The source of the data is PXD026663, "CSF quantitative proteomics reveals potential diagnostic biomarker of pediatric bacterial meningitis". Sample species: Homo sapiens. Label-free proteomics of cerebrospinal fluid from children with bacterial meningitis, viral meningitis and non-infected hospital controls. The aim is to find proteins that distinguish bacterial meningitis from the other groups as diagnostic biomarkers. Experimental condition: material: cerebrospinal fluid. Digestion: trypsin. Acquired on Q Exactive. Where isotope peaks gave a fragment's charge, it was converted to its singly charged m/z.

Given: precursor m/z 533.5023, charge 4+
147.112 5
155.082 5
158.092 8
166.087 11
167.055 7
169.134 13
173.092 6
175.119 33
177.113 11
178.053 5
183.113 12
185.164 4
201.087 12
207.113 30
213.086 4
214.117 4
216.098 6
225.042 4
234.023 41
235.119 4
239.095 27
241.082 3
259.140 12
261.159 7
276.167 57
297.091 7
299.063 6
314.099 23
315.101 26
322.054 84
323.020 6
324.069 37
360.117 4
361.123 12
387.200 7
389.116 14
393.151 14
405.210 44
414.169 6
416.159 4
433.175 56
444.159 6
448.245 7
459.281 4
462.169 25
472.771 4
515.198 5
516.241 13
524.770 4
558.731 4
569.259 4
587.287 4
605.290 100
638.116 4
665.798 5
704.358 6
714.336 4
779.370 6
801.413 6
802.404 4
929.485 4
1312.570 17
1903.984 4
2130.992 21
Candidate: AYKSELEEQLTPVAEETR with a calcium ion in place of two protons (+37.947 Da) (unlocalised)
Reliability: 40%
Next best: n/a
Precursor neutral mass: 2129.980 Da
Fragment ions: y1 175.119, y2 276.167, y3 405.210, y5 605.290, y6 704.358, y7 801.413, b9++ 558.731, b11++ 665.798, y1-NH3 158.092, y2-NH3 259.140, y3-H2O 387.200, y4-H2O 516.241, b11-H2O 1312.570, a2 207.113, precursor 2130.992